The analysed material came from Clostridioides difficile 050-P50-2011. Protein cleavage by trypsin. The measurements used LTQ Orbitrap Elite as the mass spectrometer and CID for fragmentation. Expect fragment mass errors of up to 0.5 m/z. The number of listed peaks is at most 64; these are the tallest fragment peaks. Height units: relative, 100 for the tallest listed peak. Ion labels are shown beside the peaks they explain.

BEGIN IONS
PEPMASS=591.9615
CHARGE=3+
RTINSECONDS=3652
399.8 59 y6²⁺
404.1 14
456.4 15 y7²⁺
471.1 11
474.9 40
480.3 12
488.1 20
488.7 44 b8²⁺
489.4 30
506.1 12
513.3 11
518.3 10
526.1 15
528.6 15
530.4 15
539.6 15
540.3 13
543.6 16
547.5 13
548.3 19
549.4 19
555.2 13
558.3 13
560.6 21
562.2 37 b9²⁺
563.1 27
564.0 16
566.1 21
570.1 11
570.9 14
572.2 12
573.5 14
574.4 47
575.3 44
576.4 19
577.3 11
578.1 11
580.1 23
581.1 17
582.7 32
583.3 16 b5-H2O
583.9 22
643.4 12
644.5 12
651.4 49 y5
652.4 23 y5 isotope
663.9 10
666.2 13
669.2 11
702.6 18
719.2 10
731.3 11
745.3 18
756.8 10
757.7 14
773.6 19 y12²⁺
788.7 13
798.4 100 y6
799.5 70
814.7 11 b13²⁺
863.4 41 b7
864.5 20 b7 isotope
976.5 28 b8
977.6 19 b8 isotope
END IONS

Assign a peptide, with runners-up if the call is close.
VEKDEDFIFYNNLK
Confidence in the match: 99%

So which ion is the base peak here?
The peak at m/z 798.4 belongs to y6, i.e. the last 6 residues (FYNNLK), charge 1+.

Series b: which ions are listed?
b7, b8, b9 and b13.

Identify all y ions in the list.
y5, y6, y7 and y12.